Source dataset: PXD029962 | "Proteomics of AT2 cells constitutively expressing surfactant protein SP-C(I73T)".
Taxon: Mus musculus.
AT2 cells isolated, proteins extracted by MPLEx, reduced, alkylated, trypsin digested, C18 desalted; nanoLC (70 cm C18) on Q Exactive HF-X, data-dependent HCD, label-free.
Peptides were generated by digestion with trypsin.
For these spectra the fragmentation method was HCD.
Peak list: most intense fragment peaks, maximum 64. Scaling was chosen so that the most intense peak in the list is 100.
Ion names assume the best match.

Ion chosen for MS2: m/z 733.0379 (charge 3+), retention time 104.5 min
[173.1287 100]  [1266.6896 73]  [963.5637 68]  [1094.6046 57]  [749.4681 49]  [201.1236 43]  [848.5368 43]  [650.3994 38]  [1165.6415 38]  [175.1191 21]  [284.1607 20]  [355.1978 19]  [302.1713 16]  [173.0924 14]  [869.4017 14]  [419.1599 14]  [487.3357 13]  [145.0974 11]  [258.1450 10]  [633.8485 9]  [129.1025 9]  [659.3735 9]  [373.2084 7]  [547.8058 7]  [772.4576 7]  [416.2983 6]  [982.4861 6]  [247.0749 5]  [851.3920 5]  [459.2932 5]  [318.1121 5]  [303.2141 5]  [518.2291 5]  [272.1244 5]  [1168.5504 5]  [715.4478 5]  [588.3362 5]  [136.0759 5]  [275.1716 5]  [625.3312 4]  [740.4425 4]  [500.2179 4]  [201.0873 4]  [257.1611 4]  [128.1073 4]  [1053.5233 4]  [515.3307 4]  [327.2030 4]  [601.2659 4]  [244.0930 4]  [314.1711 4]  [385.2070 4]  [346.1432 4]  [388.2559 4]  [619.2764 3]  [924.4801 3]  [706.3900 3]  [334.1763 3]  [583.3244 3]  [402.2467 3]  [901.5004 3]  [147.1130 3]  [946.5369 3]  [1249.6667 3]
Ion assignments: 147.1130 is y1; 275.1716 is y2; 388.2559 is y3; 459.2932 is y4; 588.3362 is y5; 659.3735 is y6; 772.4576 is y7; 901.5004 is y8; 869.4017 is b7; 982.4861 is b8; 1053.5233 is b9; 1168.5504 is b10; 129.1025 is y1-H2O; 257.1611 is y2-H2O; 258.1450 is y2-NH3; 851.3920 is b7-H2O
Shortlist:
1. EDIRPEEIADQELAEAIQK - 0.90
PTMs: none | Formula: C93H153N25O36 | Calculated monoisotopic mass: 2196.0910 Da | Cleavages seen: 12 of 18 | Protein's organism: Mus musculus | Observed mass: 2196.092 Da | Residues the ladder does not order: E1-E7